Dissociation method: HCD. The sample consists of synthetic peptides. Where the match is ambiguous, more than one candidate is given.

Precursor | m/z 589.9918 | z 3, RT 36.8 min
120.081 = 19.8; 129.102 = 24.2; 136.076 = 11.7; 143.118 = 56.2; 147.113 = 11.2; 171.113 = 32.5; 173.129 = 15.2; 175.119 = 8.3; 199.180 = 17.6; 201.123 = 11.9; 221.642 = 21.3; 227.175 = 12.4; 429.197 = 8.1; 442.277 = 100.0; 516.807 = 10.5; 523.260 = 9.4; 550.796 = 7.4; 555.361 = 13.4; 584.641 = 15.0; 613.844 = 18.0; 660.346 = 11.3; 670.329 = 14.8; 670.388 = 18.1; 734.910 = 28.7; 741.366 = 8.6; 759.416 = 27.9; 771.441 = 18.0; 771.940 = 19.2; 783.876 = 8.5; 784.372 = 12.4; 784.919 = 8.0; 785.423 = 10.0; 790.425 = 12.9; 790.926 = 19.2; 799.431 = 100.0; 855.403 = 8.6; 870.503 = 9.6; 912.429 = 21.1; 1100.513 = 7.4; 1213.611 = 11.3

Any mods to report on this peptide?
No reportable modification.

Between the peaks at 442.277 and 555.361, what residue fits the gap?
The spacing comes out at 113.084. That corresponds to leucine or isoleucine (L/I), residue mass 113.084.

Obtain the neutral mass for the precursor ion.
That works out to 1766.954 Da: (m/z − 1.00728) × 3.

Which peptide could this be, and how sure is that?
1. AVEEINNKSDLLPGLR - 99%

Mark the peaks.
a2	143.118
b2	171.113
y1	175.119
internal LL-CO	199.180
y4++	221.642
internal LL	227.175
b4	429.197
y4	442.277
y5	555.361
y11++	613.844
y12++	670.388
y13++	734.910
y14-H2O++	790.425
y14-H2O++ M+1	790.926
y14++	799.431
y8	870.503
b10	1100.513
b11	1213.611

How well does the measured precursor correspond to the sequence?
Against the calculated m/z of 589.9915, the error is +0.5 ppm.

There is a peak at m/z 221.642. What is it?
The ion y4++ gives the peak at m/z 221.642; it corresponds to the last 4 residues (PGLR), charge 2+.

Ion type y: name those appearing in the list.
y1, y4, y5, y8, y11, y12, y13 and y14.

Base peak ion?
Identity of m/z 442.277: y4 - the last 4 residues (PGLR), charge 1+.